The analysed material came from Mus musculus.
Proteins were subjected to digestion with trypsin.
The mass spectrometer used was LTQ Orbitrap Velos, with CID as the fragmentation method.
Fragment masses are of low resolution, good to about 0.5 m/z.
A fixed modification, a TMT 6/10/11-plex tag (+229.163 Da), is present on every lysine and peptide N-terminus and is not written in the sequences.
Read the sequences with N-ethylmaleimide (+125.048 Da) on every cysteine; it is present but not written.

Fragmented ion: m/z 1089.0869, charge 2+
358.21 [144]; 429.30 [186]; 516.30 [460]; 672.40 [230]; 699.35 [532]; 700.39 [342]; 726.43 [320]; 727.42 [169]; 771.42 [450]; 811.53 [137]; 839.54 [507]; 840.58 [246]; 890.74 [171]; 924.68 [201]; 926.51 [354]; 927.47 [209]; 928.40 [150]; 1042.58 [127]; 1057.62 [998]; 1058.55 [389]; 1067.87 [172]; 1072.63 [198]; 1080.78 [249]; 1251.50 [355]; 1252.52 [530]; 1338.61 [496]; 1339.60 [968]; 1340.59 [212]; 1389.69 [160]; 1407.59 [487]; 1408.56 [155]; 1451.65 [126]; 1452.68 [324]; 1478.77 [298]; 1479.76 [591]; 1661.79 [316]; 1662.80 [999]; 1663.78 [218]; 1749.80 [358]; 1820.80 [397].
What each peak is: 699.35 -> y5, 928.40 -> y7 +ND, 1251.50 -> y10 +PLL, 1338.61 -> y11 +S, 1451.65 -> y12 +I, 1661.79 -> y14 +PL, 358.21 -> b1 +Q, 429.30 -> b2 +A, 516.30 -> b3 +S, 726.43 -> b5 +PL, 839.54 -> b6 +I, 926.51 -> b7 +S, 1478.77 -> b12, 811.53 -> a6, 727.42 -> b5 13C, 840.58 -> b6 13C, 927.47 -> b7 13C
Sequence: QASPLISPLLNDQACPR
Confidence: high, 99%
Modifications: only the fixed ones
Elemental formula: C92[13C]4H158N25[15N]O29S
Calculated monoisotopic mass: 2176.1513 Da
Precursor error: +3.6 ppm
Share of listed intensity explained: 36%
Bonds covered: 8 of 16
Protein: FERM, ARHGEF and pleckstrin domain-containing protein 1 (Farp1, F8VPU2)
Residues: 510-526
Organism: Mus musculus
Measured neutral mass: 2176.159 Da
Order not shown by the fragments: P4-L5, P8-L10, N11-D12, Q13-R17